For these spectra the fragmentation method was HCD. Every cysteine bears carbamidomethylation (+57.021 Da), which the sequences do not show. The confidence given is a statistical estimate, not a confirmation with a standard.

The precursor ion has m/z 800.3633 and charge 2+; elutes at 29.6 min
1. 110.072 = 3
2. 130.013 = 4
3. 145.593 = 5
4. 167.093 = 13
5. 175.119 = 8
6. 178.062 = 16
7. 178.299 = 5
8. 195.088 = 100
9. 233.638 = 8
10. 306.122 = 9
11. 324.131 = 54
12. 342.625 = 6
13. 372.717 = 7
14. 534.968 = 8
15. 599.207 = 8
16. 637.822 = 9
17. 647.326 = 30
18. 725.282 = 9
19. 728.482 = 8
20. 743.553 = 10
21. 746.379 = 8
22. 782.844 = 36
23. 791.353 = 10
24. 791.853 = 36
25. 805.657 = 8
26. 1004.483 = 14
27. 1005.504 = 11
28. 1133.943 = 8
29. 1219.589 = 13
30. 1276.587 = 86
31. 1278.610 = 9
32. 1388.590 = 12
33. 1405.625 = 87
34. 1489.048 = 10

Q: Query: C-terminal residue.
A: R (arginine).

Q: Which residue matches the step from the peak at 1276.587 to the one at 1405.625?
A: The observed gap, 129.038, agrees with the residue mass of glutamate (E), 129.043.

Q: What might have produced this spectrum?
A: GHEGSQEEVGTQWR (confidence 99%)

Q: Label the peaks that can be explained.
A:
immonium H 110.072
a2 167.093
y1 175.119
b2 195.088
b3-H2O 306.122
b3 324.131
y5 647.326
b7 725.282
parent-H2O 2+ 791.353
parent-NH3 2+ 791.853
y8 1004.483
y11 1276.587
y12 1405.625

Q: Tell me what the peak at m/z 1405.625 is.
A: That peak, m/z 1405.625, is y12: the last 12 residues (EGSQEEVGTQWR), charge 1+.

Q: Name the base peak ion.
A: The ion b2 gives the peak at m/z 195.088; it corresponds to the first 2 residues (GH), charge 1+.

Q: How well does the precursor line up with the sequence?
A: Using the theoretical m/z of 800.3609, one obtains an error of +2.9 ppm.